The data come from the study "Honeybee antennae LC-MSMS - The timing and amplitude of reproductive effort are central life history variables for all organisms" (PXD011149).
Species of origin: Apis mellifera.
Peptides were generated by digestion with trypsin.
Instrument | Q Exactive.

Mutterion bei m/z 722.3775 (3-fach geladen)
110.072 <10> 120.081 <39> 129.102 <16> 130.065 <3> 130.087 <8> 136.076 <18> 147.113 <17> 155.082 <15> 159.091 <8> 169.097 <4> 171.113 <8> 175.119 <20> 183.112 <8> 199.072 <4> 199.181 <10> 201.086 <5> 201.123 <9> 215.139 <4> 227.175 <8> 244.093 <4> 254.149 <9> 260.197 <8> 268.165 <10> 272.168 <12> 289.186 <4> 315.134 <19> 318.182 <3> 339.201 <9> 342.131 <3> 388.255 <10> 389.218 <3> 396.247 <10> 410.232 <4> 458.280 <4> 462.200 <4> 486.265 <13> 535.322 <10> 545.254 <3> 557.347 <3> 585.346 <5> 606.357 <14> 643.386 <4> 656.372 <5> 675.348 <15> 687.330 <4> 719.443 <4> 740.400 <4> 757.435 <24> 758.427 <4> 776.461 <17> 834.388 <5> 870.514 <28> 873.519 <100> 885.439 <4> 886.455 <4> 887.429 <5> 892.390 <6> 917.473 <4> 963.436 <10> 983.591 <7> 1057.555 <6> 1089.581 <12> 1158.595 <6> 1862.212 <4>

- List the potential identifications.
  - ISDQTFAEALSEPGLAFVAAK, 99%

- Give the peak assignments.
  873.519 y9
120.081 imm. F
776.461 y8
147.113 y1
129.102 y1-H2O
155.082 internal-PG
606.357 y6
1089.581 y11
268.165 y5++
535.322 y5
963.436 b9
388.255 y4
339.201 internal-PGLA
201.123 b2
171.113 internal-GL
183.112 b2-H2O
130.087 y1-NH3
892.390 b8
201.086 internal-AE
289.186 y3
719.443 y7
244.093 internal-DQ
389.218 internal-GLAF
545.254 b5
318.182 internal-AFV

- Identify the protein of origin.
  Lysosomal aspartic protease (409341, A0A7M7R743), residues 149 to 169.

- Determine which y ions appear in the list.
  y1, y3, y4, y5, y6, y7, y8, y9 and y11.